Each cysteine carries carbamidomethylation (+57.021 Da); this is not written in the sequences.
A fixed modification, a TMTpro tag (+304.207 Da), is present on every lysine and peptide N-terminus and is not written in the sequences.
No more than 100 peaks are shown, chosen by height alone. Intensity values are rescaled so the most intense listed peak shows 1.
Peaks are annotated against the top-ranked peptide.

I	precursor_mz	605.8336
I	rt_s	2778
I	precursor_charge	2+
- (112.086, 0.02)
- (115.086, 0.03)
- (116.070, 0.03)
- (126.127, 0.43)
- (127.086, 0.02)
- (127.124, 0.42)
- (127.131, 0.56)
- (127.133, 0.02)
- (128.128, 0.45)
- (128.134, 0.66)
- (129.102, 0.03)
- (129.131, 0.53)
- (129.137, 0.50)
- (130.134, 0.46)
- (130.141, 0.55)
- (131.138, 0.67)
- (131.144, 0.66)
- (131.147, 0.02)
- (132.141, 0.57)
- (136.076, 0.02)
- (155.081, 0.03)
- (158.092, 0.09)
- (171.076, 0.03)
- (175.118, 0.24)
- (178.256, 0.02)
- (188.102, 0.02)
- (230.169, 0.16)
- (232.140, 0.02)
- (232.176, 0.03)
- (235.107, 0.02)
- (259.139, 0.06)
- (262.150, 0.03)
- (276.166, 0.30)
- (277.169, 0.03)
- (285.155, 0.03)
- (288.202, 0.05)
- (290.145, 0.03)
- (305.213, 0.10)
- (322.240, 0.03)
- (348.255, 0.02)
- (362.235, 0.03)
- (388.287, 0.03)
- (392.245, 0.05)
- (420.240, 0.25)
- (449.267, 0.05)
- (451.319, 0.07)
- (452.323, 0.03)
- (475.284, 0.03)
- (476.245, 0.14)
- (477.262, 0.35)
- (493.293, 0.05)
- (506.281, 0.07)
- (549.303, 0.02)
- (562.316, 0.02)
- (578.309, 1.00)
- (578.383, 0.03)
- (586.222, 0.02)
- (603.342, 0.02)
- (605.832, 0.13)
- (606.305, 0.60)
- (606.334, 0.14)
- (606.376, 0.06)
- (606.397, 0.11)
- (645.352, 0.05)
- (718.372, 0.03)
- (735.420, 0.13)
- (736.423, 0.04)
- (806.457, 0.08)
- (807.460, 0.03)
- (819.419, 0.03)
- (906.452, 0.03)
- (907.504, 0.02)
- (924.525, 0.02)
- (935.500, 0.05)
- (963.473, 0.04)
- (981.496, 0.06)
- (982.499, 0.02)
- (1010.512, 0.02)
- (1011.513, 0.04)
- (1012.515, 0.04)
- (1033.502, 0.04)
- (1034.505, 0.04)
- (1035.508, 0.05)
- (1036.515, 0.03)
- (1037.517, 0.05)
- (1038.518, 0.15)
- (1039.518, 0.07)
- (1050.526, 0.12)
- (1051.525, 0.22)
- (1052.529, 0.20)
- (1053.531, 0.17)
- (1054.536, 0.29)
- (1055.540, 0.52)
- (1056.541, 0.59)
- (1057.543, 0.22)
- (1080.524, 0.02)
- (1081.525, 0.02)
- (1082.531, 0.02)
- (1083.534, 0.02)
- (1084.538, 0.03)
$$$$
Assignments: 112.086 [imm R-NH3], 126.127 [tag reporter], 127.124 [tag reporter], 127.131 [tag reporter], 127.133 [tag reporter], 128.128 [tag reporter], 128.134 [tag reporter], 129.131 [tag reporter], 129.137 [tag reporter], 130.134 [tag reporter], 130.141 [tag reporter], 131.138 [tag reporter], 131.144 [tag reporter], 131.147 [tag reporter], 132.141 [tag reporter], 158.092 [y1-NH3], 175.118 [y1], 259.139 [y2-NH3], 276.166 [y2], 277.169 [y2 M+1], 305.213 [intact tag], 392.245 [b1], 475.284 [b2-H2O], 476.245 [y4], 493.293 [b2], 578.383 [a3], 605.832 [prec^2], 606.334 [prec^2 M+1], 718.372 [y6], 735.420 [b4], 736.423 [b4 M+1], 806.457 [b5], 807.460 [b5 M+1], 819.419 [y7], 907.504 [a6], 935.500 [b6]
Top candidate: STLEAETR
Estimated confidence: confident
Modifications: only the fixed ones; Elemental formula: C44[13C]7H88N12[15N]2O19; Monoisotopic mass: 1209.6526 Da; Precursor error: +0.1 ppm; Backbone bonds with an ion: 6 of 7; From protein: Desmoplakin (DSP, P15924); Position in protein: 1841-1848; Residues whose order the peaks leave open: L3-E4

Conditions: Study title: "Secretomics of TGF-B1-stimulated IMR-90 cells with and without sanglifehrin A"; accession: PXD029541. The sample was prepared from Homo sapiens. Conditioned medium (secretome) of IMR-90 fibroblasts; trypsin digestion, TMT labelling, pooling and fractionation; LC-MS/MS on an Orbitrap Fusion Lumos. The sample: strain: IMR-90; material: lung fibroblast culture supernatant (secretome); method: TMT multiplexed, Orbitrap Fusion Lumos; extract: tryptic peptides. Digested with trypsin.